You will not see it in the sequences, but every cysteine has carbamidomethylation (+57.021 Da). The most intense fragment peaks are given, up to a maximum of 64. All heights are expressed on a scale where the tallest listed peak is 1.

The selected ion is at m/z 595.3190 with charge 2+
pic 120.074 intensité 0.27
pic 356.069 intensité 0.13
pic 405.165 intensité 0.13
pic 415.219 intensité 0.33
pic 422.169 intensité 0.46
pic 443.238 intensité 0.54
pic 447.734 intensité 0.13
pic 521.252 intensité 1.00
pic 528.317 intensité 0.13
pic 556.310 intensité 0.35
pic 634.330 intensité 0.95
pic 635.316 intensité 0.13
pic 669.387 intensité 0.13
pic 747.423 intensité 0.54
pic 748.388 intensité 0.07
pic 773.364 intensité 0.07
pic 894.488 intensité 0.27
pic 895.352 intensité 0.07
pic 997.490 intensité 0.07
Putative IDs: {"[Gln->pyro-Glu]-QALFLLVCSR": 0.90}
Modified residues: cyclisation to pyroglutamate on the N-terminus | Elemental formula: C54H88N14O14S | Theoretical neutral mass: 1188.6325 Da | Precursor mass error: -7.6 ppm | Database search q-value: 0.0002 | Neutral mass: 1188.623 Da | Residues whose order the peaks leave open: Q1-L3, V7-R10
Annotation:
521.252: y4
634.330: y5
747.423: y6
894.488: y7
443.238: b4
556.310: b5
669.387: b6
528.317: a5

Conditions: Proteins were digested with trypsin.